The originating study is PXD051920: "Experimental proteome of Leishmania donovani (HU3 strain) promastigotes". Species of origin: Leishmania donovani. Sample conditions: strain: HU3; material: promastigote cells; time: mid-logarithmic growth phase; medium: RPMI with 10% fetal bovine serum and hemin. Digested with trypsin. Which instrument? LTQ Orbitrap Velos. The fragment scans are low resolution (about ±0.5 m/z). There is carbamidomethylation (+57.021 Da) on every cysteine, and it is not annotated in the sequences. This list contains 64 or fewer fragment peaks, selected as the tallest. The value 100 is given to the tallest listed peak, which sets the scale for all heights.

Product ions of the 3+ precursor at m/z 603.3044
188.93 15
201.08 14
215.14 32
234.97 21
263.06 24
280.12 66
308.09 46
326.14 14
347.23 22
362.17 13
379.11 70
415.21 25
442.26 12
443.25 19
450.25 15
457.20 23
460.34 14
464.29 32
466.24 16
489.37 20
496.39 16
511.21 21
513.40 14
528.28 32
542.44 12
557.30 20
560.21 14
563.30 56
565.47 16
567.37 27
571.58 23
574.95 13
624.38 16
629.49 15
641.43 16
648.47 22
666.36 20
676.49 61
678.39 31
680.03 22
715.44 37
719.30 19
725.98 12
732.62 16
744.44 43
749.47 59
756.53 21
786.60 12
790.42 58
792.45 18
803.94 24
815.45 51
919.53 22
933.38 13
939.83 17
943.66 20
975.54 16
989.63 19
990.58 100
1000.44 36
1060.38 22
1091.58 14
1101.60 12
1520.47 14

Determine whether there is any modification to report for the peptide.
No, none to report.

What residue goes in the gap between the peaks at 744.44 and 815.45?
Observed 71.01, residue mass 71.04, matched to alanine (A).

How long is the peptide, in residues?
It has 17 residues.

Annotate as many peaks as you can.
347.23: y3, 744.44: y6, 815.45: y7, 943.66: y8, 1000.44: y9, 629.49: y12++, 680.03: y13++, 715.44: y14++, 308.09: b2, 379.11: b3, 450.25: b4, 666.36: b6, 466.24: y4-H2O, 719.30: b7-H2O, 280.12: a2

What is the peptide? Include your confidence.
* CFAATDAAGQAFLHSLK | 99%